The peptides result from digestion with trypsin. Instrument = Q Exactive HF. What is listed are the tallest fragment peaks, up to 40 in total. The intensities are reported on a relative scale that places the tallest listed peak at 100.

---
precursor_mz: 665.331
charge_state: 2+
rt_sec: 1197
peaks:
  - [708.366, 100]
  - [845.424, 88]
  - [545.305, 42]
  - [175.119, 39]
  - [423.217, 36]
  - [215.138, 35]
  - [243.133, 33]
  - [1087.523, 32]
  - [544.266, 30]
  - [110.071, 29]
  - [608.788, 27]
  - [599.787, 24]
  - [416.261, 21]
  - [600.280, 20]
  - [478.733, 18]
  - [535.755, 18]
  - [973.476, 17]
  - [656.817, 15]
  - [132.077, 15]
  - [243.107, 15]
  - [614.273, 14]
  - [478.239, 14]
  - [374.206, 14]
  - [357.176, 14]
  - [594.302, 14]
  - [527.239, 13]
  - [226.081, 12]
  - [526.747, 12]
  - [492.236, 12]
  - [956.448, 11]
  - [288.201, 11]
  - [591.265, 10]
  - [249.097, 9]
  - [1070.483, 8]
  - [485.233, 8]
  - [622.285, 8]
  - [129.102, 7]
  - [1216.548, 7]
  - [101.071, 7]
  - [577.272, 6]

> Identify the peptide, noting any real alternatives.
{"IENQHYEQIR": "near certain, 99%"}

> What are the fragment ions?
- 708.366: y5
- 845.424: y6
- 545.305: y4
- 175.119: y1
- 423.217: y6++
- 215.138: a2
- 243.133: b2
- 1087.523: y8
- 544.266: y8++
- 110.071: imm(H)
- 608.788: y9++
- 599.787: y9-H2O++
- 416.261: y3
- 600.280: y9-NH3++
- 478.733: y7-NH3++
- 535.755: y8-NH3++
- 973.476: y7
- 656.817: p-NH3++
- 243.107: int. NQ
- 478.239: y7-H2O++
- 357.176: b3
- 956.448: y7-NH3
- 288.201: y2
- 485.233: b4
- 101.071: imm(Q)

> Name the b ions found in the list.
b2, b3 and b4.

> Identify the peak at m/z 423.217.
The peak at m/z 423.217 is the ion y6++, which here means the last 6 residues (HYEQIR), charge 2+.

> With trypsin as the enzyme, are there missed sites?
Missed sites: 0.